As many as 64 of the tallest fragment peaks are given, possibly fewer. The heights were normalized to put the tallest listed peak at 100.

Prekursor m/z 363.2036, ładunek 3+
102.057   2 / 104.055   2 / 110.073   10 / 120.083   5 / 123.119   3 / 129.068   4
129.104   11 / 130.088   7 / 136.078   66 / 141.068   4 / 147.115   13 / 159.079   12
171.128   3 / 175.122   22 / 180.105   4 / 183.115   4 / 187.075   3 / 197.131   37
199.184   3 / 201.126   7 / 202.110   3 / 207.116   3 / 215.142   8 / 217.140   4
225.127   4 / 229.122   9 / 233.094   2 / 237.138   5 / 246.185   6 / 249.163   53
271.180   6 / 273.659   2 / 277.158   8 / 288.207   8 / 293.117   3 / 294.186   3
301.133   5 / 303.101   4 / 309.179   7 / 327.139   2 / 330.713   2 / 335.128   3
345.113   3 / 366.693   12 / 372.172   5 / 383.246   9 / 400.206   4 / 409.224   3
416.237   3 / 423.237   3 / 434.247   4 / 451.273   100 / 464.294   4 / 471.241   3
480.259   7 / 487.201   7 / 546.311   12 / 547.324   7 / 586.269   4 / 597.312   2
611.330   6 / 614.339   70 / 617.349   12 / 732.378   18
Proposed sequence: ELLDAYHVK
Confidence: 0.99
Mods: none
Theoretical neutral mass: 1086.5710 Da
Error: +16.5 ppm
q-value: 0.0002
Protein: DNA polymerase I (polA, A0A1D2LXK9)
Position in protein: 94-102
Taxon: Brochothrix thermosphacta
Measured neutral mass: 1086.589 Da
Residues whose order the peaks leave open: E1-L2
Assigned peaks:
102.057   2 [a_1] / 104.055   2 [none] / 110.073   10 [imm H] / 120.083   5 [none] / 123.119   3 [none] / 129.068   4 [none]
129.104   11 [y_1-H2O] / 130.088   7 [y_1-NH3] / 136.078   66 [imm Y] / 141.068   4 [none] / 147.115   13 [y_1] / 159.079   12 [none]
171.128   3 [none] / 175.122   22 [none] / 180.105   4 [none] / 183.115   4 [none] / 187.075   3 [none] / 197.131   37 [none]
199.184   3 [none] / 201.126   7 [none] / 202.110   3 [none] / 207.116   3 [none] / 215.142   8 [a_2] / 217.140   4 [none]
225.127   4 [b_2-H2O] / 229.122   9 [none] / 233.094   2 [none] / 237.138   5 [none] / 246.185   6 [y_2] / 249.163   53 [none]
271.180   6 [none] / 273.659   2 [y_4²⁺] / 277.158   8 [none] / 288.207   8 [none] / 293.117   3 [none] / 294.186   3 [none]
301.133   5 [none] / 303.101   4 [none] / 309.179   7 [y_5²⁺] / 327.139   2 [none] / 330.713   2 [none] / 335.128   3 [none]
345.113   3 [none] / 366.693   12 [y_6²⁺] / 372.172   5 [int AYH] / 383.246   9 [y_3] / 400.206   4 [int YHV] / 409.224   3 [none]
416.237   3 [none] / 423.237   3 [y_7²⁺] / 434.247   4 [none] / 451.273   100 [none] / 464.294   4 [none] / 471.241   3 [int AYHV]
480.259   7 [none] / 487.201   7 [int DAYH] / 546.311   12 [y_4] / 547.324   7 [none] / 586.269   4 [none] / 597.312   2 [none]
611.330   6 [none] / 614.339   70 [none] / 617.349   12 [y_5] / 732.378   18 [y_6]

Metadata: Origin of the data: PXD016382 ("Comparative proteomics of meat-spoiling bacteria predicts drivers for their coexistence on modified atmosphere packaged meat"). Conditions of this sample: material: bacterial cells; medium: meat simulation medium; time: exponential growth phase. The enzyme used for digestion was trypsin. MS/MS on Q Exactive HF-X, fragmentation by HCD.